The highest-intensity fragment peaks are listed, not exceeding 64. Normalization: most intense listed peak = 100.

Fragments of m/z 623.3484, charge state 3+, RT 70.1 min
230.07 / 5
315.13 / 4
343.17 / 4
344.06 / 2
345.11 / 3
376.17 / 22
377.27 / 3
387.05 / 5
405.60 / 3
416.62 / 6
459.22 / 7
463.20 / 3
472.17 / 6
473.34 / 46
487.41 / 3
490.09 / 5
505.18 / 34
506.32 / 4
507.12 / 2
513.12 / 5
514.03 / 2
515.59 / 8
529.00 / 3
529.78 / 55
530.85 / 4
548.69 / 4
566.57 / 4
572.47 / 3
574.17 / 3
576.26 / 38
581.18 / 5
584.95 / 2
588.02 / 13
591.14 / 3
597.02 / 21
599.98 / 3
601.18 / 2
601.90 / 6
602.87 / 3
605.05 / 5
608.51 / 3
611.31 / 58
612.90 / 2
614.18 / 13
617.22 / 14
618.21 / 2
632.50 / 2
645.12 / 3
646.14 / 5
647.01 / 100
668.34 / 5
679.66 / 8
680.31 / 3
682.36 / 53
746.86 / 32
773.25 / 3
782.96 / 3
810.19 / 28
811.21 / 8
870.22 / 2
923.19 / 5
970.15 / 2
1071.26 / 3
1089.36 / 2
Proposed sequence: (tmt)-TSHYNILYAAEK(tmt)
Match confidence: almost certain, 99%
Chemical formula: C80[13C]8H136N18[15N]2O24 | Calculated monoisotopic mass: 1867.0245 Da | Precursor error: -0.6 ppm | Protein: Ubiquitin thioesterase OTUB2 (Otub2, Q9CQX0) | Neutral mass: 1867.023 Da | Order not fixed by the main ion series: T1-N5
Explained peaks:
  376.17 y1
  377.27 y1 iso1
  416.62 b5(2+)
  473.34 b6(2+)
  505.18 y2
  506.32 y2 iso1
  529.78 b7(2+)
  576.26 y3
  611.31 b8(2+)
  617.22 precursor-18(3+)
  647.01 b9(2+)
  682.36 b10(2+)
  746.86 b11(2+)
  810.19 y5
  811.21 y5 iso1

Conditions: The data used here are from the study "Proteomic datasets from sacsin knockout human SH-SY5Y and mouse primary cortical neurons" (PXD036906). organism=Mus musculus. The enzyme used for digestion was trypsin. Precursor fragmentation: CID. MS2 resolution: low (0.5 m/z tolerance).